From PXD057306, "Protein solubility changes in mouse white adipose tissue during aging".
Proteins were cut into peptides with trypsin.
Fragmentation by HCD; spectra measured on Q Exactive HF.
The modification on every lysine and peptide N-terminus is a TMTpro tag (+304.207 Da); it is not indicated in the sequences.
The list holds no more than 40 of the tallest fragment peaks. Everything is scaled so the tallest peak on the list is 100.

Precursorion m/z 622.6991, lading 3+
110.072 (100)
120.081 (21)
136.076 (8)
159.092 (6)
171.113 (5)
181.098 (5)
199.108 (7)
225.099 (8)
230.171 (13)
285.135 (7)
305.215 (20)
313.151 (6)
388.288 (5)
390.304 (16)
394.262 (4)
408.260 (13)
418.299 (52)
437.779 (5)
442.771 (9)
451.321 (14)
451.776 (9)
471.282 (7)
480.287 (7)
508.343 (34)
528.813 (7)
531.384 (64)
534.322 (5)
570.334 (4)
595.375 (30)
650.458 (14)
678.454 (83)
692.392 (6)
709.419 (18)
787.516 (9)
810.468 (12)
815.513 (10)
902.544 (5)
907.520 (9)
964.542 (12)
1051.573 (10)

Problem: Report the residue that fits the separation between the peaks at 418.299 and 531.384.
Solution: The distance between the peaks is 113.085, which fits the residue mass of leucine or isoleucine (L/I), 113.084.

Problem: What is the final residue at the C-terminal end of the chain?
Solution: That is lysine (K).

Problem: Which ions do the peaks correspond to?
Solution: imm(H) = 110.072; imm(F) = 120.081; int. PT-CO = 171.113; int. PT-H2O = 181.098; int. PT = 199.108; int. HS = 225.099; int. FH = 285.135; tag ion = 305.215; int. PTN = 313.151; a1 = 390.304; b4 2+ = 408.260; b1 = 418.299; b5-H2O 2+ = 442.771; y1 = 451.321; b5 2+ = 451.776; b6-H2O 2+ = 471.282; b6 2+ = 480.287; y2 = 508.343; b7 2+ = 528.813; b2 = 531.384; b8-H2O 2+ = 570.334; y3 = 595.375; a3 = 650.458; b3 = 678.454; y4-NH3 = 692.392; y4 = 709.419; a4 = 787.516; y5 = 810.468; b4 = 815.513; b5 = 902.544; y6 = 907.520; y7 = 964.542; y8 = 1051.573

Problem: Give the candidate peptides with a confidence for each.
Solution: IIFHSGPTNSGK
Match probability: 0.99

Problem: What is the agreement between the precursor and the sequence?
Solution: Expected m/z 622.6958; deviation +5.3 ppm.

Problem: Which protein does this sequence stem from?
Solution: ATP-dependent RNA helicase SUPV3L1, mitochondrial (Supv3l1, Q80YD1), residues 202 to 213.

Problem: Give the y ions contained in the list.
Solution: y1, y2, y3, y4, y5, y6, y7 and y8.

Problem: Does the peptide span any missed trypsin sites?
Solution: No missed cleavages.